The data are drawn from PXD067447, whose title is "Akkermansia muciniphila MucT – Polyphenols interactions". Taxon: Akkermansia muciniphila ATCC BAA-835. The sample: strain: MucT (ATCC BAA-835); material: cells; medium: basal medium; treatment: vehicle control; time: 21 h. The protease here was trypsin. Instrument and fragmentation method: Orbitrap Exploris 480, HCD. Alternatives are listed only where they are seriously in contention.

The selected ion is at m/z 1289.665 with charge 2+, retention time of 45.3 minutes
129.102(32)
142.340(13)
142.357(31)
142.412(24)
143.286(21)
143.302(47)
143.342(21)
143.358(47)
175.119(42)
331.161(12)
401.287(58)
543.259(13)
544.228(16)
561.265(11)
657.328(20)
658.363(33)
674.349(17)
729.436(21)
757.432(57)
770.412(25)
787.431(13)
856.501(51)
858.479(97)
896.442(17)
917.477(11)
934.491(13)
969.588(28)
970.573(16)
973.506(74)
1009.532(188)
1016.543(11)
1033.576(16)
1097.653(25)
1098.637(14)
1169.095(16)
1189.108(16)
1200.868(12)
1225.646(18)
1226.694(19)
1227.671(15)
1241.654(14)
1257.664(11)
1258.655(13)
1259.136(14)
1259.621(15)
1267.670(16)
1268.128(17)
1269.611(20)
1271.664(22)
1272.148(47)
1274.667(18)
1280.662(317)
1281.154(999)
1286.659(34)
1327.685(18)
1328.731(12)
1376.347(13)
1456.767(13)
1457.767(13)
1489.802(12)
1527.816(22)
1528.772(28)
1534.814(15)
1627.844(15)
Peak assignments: 175.119 -> y(1), 401.287 -> y(3), 543.259 -> b(5)-H2O, 561.265 -> b(5), 657.328 -> b(6)-NH3, 674.349 -> b(6), 729.436 -> y(6), 770.412 -> b(7)-NH3, 787.431 -> b(7), 858.479 -> y(7), 896.442 -> y(16)++, 917.477 -> b(8)-NH3, 934.491 -> b(8), 973.506 -> y(8), 1009.532 -> y(18)++, 1016.543 -> b(9)-NH3, 1033.576 -> b(9), 1169.095 -> y(21)++, 1225.646 -> y(22)++, 1269.611 -> y(11)-NH3, 1274.667 -> b(12)-H2O, 1280.662 -> p-H2O++, 1281.154 -> p-NH3++, 1286.659 -> y(11)
Best candidate: QIGFDIIFVTSAPTDDEGRDLLR, 99%
PTMs: none
Elemental formula: C114H180N30O38
Monoisotopic mass: 2577.3075 Da
Share of listed intensity explained: 70%
Backbone bonds with an ion: 13 of 22
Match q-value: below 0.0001
Species: Akkermansia muciniphila
Neutral mass: 2577.315 Da